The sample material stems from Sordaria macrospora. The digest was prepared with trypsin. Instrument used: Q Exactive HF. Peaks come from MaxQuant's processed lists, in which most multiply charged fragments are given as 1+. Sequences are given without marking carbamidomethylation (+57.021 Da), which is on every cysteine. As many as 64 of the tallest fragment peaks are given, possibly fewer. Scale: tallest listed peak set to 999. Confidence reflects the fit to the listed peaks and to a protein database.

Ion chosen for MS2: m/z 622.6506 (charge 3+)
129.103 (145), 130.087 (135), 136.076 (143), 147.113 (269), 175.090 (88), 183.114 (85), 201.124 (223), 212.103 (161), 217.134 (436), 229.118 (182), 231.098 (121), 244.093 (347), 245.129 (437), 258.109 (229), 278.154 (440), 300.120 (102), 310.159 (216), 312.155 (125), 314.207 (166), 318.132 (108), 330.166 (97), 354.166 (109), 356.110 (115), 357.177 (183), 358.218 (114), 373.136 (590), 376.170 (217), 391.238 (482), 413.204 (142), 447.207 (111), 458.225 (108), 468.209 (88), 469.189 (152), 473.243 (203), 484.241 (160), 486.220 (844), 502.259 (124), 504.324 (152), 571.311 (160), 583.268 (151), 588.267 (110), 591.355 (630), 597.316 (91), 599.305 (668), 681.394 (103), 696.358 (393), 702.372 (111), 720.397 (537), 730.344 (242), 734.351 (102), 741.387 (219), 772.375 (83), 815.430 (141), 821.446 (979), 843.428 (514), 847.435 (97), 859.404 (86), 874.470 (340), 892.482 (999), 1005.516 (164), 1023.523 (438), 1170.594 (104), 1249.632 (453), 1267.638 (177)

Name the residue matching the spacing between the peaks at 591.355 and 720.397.
Gap of 129.042 observed, consistent with residue mass 129.043 for glutamate (E).

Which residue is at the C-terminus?
K, that is, lysine.

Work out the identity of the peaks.
y1-H2O = 129.103 | y1-NH3 = 130.087 | y1 = 147.113 | a2 = 201.124 | PF-CO internal = 217.134 | b2 = 229.118 | TE internal = 231.098 | DQ internal = 244.093 | PF internal = 245.129 | QE internal = 258.109 | y2 = 278.154 | TES-H2O internal = 300.120 | ESI-H2O internal = 312.155 | SIL internal = 314.207 | TES internal = 318.132 | ESI internal = 330.166 | b3 = 357.177 | ILM internal = 358.218 | DQE internal = 373.136 | PFM internal = 376.170 | y3 = 391.238 | PFMA internal = 447.207 | a4 = 458.225 | b4-H2O = 468.209 | b4-NH3 = 469.189 | b4 = 486.220 | y4 = 504.324 | a5 = 571.311 | y5 = 591.355 | b5 = 599.305 | b6 = 696.358 | y6 = 720.397 | a7 = 815.430 | y7 = 821.446 | b7 = 843.428 | y8-H2O = 874.470 | y8 = 892.482 | y9-H2O = 1005.516 | y9 = 1023.523 | y10 = 1170.594 | y11-H2O = 1249.632 | y11 = 1267.638

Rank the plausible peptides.
IDQELPFMATESILMK (confident)